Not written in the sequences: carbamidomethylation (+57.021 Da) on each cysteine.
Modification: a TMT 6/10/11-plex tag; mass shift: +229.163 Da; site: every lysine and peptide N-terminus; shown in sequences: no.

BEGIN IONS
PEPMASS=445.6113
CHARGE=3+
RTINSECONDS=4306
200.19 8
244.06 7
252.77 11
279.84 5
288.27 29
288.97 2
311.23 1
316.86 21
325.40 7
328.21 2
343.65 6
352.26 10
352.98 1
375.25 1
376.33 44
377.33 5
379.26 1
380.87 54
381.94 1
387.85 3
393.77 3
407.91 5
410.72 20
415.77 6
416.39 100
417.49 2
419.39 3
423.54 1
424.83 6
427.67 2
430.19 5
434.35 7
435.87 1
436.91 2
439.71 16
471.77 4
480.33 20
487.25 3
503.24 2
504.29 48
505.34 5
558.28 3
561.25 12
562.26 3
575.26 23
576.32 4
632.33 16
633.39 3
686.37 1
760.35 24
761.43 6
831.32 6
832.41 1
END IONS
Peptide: FALAQAQK
Reliability: 0.99
Mods: only the fixed ones; Elemental formula: C56[13C]8H105N13[15N]2O15; Calculated mass: 1333.8124 Da; Error: -0.2 ppm; Bond coverage: 5 of 7; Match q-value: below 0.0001; Precursor neutral mass: 1333.812 Da
Ion assignments:
  252.77 y2^2
  288.27 y3^2
  316.86 b4^2
  352.26 y4^2
  376.33 y1
  377.33 y1 isotope
  380.87 b5^2
  387.85 y5^2
  416.39 b6^2
  430.19 b2-H2O
  439.71 precursor-H2O^3
  480.33 b7^2
  487.25 y2-NH3
  504.29 y2
  505.34 y2 isotope
  558.28 y3-NH3
  561.25 b3
  562.26 b3 isotope
  575.26 y3
  576.32 y3 isotope
  632.33 b4
  633.39 b4 isotope
  760.35 b5
  761.43 b5 isotope
  831.32 b6
  832.41 b6 isotope

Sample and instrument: The origin of the sample is Mus musculus. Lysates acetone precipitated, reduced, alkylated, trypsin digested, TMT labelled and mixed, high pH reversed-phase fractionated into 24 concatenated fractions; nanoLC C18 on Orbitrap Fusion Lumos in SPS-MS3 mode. The proteins had been digested by trypsin. Fragmentation used: CID. The fragment scans are low resolution (about ±0.5 m/z).